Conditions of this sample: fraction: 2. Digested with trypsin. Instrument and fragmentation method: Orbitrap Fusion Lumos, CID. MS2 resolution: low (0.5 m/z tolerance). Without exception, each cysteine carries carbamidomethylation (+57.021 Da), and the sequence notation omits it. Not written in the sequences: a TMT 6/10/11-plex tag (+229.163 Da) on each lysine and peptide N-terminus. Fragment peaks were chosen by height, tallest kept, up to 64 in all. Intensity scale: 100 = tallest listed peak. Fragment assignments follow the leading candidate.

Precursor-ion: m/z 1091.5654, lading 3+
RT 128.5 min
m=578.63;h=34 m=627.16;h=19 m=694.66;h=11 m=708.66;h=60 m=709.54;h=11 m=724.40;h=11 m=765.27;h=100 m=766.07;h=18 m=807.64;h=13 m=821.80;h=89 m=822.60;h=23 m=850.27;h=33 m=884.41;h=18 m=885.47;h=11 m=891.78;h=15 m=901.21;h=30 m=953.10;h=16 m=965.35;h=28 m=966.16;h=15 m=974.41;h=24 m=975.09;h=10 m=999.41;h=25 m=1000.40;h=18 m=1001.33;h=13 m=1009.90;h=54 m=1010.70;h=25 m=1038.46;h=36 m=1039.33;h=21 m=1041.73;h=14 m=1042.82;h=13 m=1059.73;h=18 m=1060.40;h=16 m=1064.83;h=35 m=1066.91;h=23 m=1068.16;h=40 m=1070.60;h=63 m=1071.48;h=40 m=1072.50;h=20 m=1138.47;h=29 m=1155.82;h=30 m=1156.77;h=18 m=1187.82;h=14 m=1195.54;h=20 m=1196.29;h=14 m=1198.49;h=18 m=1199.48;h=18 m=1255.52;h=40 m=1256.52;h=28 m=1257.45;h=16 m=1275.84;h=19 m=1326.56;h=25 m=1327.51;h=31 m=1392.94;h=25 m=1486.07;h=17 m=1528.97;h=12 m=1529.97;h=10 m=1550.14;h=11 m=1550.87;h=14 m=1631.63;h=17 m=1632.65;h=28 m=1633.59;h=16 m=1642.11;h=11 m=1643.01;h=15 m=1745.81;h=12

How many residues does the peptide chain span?
25 residues long.

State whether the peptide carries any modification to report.
Yes. Modification entry: oxidation on M13.

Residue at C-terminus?
That is arginine (R).

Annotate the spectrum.
724.40 -> y5, 884.41 -> y6, 999.41 -> y7, 1070.60 -> y8, 1198.49 -> y10, 1255.52 -> y11, 1326.56 -> y12, 1631.63 -> y15, 1059.73 -> y19 2+, 1041.73 -> b5, 1155.82 -> b6, 578.63 -> b6 2+, 627.16 -> b7 2+, 708.66 -> b8 2+, 1528.97 -> b9, 765.27 -> b9 2+, 1642.11 -> b10, 821.80 -> b10 2+, 850.27 -> b11 2+, 974.41 -> b13 2+, 1009.90 -> b14 2+, 1038.46 -> b15 2+, 1066.91 -> b16 2+, 1550.14 -> b24 2+, 891.78 -> b12-H2O 2+, 885.47 -> y6 13C, 1000.40 -> y7 13C, 1071.48 -> y8 13C, 1156.77 -> b6 13C, 1256.52 -> y11 13C, 1529.97 -> b9 13C

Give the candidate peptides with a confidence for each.
KVIEINPYLLGTM(+15.99)AGGAADCSFWER
Assignment confidence: 99%